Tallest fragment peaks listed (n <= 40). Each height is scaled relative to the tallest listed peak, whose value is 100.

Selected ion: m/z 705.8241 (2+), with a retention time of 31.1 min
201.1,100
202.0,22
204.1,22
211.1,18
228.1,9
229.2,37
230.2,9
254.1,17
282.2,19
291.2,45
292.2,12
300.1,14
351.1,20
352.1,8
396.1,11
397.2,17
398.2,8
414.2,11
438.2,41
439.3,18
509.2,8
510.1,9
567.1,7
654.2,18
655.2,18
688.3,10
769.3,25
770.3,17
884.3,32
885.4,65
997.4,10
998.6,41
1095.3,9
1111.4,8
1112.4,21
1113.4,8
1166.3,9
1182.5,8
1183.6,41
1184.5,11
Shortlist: {"EVANLDDSEFSGK": "99%"}
Bonds covered: 10 of 12
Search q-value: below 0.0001
Protein match: Toxin YobL (yobL, O34330)
Protein positions: 36-48
Protein's organism: Bacillus subtilis
Annotated peaks: a2+ (201.1), y3+ (291.2), y4+ (438.2), b2+ (229.2), y8+ (884.3), y7+ (769.3), y2+ (204.1), b3-H2O+ (282.2), y6+ (654.2), b2-H2O+ (211.1), b4-NH3+ (397.2), b3+ (300.1), b4+ (414.2), b4-H2O+ (396.1), y9+ (997.4), b5-NH3+ (510.1), y10+ (1111.4), y11+ (1182.5), b5-H2O+ (509.2), y5+ (567.1)

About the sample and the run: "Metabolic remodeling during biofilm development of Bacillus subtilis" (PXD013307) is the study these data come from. The sample was prepared from Bacillus subtilis subsp. subtilis NCIB 3610 = ATCC 6051 = DSM 10. Experimental condition: strain: NCIB 3610; material: pellicle biofilm cells; time: 32 h. The proteins had been digested by trypsin. Fragmented by HCD. The fragment scans are low resolution (about ±0.5 m/z).